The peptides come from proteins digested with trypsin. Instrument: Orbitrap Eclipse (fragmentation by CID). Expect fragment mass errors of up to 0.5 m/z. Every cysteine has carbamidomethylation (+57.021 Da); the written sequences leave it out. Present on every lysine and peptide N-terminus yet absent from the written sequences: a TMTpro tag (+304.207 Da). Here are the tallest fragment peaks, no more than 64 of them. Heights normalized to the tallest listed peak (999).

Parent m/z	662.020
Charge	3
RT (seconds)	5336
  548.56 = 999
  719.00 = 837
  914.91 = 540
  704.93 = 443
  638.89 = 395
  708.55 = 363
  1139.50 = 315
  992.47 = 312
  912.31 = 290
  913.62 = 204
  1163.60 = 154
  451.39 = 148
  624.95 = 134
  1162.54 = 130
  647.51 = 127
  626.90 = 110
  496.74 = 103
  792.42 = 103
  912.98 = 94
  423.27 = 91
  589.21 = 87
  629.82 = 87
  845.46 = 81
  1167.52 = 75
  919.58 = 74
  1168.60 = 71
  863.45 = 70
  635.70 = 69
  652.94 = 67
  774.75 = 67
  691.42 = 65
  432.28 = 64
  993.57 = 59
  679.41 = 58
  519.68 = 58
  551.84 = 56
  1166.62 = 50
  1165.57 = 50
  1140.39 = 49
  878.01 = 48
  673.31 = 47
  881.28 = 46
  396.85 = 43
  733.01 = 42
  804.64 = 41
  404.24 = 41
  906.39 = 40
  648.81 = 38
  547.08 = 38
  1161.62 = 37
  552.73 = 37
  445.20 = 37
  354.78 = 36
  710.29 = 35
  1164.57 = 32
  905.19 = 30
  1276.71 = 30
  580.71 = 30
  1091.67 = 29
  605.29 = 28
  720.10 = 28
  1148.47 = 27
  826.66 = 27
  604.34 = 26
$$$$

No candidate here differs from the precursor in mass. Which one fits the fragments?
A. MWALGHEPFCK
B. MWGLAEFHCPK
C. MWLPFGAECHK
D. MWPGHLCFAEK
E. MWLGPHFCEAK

The answer is B. Match counts for b and y ions: 3 for A, 17 for B, 3 for C, 6 for D and 5 for E.

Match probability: 99%
Peak identities: 423.27 (y4^2 or b5-18^2) | 432.28 (b5^2) | 451.39 (y1) | 496.74 (y5^2 or b6^2) | 548.56 (y2) | 604.34 (b2-18) | 629.82 (b8-18^2) | 638.89 (b8^2) | 679.41 (b3) | 691.42 (y3-17) | 708.55 (y3) | 719.00 (b9^2) | 792.42 (b4) | 845.46 (y4) | 863.45 (b5) | 992.47 (y5 or b6) | 1139.50 (b7) | 1140.39 (b7 13C) | 1276.71 (b8)